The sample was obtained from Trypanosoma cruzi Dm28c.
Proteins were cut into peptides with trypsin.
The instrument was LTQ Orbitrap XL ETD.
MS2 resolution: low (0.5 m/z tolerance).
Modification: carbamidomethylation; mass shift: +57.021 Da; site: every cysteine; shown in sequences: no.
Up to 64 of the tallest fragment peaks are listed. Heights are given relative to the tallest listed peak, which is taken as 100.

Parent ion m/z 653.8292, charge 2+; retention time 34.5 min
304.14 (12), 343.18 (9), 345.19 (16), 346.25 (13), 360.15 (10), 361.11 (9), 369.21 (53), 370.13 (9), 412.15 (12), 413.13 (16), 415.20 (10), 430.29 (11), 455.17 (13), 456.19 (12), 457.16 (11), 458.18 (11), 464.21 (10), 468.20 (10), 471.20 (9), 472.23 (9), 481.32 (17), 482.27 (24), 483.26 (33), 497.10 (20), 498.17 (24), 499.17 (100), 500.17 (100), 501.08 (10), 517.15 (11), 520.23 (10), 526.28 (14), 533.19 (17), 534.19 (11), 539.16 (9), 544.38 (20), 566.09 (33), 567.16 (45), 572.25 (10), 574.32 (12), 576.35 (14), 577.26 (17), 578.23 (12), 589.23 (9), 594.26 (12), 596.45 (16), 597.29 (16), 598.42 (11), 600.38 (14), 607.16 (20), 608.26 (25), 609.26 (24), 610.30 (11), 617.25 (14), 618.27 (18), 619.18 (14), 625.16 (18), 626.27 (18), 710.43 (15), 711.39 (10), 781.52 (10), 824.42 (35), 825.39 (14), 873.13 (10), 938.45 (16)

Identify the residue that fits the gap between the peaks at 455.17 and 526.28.
That is a gap of 71.11, so it matches alanine (A) (residue mass 71.04).

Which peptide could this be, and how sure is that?
[Gln->pyro-Glu]-QQSQAANINPPR - 0.99

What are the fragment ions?
y3 at 369.21 | y3 iso1 at 370.13 | b4 at 455.17 | y4 at 483.26 | b5 at 526.28 | y5 at 596.45 | b6 at 597.29 | y6 at 710.43 | y7 at 781.52 | b8 at 824.42 | b8 iso1 at 825.39 | b9 at 938.45

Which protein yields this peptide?
ATP-dependent RNA helicase (TCDM_04530, V5BGH6), residues 67 to 78.

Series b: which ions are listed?
b4, b5, b6, b8 and b9.

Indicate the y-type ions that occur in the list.
y3, y4, y5, y6 and y7.